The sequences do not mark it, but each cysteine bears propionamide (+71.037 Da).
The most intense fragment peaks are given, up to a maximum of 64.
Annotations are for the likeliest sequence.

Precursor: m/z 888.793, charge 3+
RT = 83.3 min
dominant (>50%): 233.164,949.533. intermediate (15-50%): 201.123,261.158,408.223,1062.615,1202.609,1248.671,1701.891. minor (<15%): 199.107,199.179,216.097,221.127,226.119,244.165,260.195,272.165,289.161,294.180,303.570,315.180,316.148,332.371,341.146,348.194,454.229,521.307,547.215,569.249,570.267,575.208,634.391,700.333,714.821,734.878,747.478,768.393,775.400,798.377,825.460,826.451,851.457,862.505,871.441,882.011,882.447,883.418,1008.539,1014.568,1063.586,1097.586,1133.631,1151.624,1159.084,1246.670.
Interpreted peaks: 201.123 [internal LS] | 226.119 [internal PGA] | 233.164 [a2] | 261.158 [b2] | 294.180 [y2] | 315.180 [internal WK] | 316.148 [internal LSD] | 348.194 [b3] | 408.223 [y3] | 454.229 [internal PGALD] | 521.307 [y4] | 634.391 [y5] | 700.333 [b13-NH3++] | 747.478 [y6] | 851.457 [y16++] | 862.505 [y7] | 949.533 [y8] | 1008.539 [y18++] | 1062.615 [y9] | 1159.084 [y21++] | 1202.609 [y22++] | 1248.671 [y11] | 1701.891 [y16]
Suggested sequence: FLSGEDWKPGALDDALSDILINFK (confidence 0.99)
Mods: none
Molecular formula: C123H186N28O38
Explained intensity: 65%
Bond coverage: 13 of 23
From protein: Chloride channel CLIC-like protein 1 (CLCC1, Q1LZF8)
Precursor neutral mass: 2663.357 Da

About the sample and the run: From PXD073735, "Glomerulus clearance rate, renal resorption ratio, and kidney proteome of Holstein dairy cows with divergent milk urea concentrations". The biological source of the sample is Bos taurus. Sample conditions: strain: German Holstein; material: kidney cortex and medulla; medium: total mixed ration, 15% crude protein. Digestion of the proteins employed trypsin. Tandem mass spectra were obtained on Q Exactive HF.